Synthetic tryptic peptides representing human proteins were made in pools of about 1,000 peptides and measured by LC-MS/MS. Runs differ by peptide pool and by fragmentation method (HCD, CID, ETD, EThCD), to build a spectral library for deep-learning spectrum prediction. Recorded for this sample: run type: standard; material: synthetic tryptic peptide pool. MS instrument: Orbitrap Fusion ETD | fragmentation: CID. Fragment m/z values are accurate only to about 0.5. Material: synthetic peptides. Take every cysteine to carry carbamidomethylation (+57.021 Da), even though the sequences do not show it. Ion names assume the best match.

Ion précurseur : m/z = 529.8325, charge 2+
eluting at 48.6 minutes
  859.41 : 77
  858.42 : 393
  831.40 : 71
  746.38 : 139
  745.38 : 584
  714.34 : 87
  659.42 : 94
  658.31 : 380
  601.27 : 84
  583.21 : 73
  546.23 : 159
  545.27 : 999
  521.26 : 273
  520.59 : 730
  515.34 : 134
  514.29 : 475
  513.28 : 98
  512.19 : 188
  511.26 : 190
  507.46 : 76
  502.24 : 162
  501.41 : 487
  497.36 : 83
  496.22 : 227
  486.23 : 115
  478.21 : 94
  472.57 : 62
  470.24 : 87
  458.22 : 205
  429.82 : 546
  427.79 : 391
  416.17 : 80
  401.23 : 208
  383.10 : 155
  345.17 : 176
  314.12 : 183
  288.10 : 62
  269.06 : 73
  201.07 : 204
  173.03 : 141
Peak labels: y2 (288.10), y3 (401.23), y6 (745.38), y7 (858.42), y7++ (429.82), b2 (201.07), b3 (314.12), b5-H2O (511.26), a2 (173.03), b4-H2O or y3-H2O (383.10), y5 or b6 (658.31), prec-H2O++ (520.59), y6 M+1 (746.38), y7 M+1 (859.41)
Potential peptides:
1. LSLSKELLR, 50%
2. SLSAVAGKVVK, 10%
3. LLSSKELLR, 10%
Neutral mass: 1057.650 Da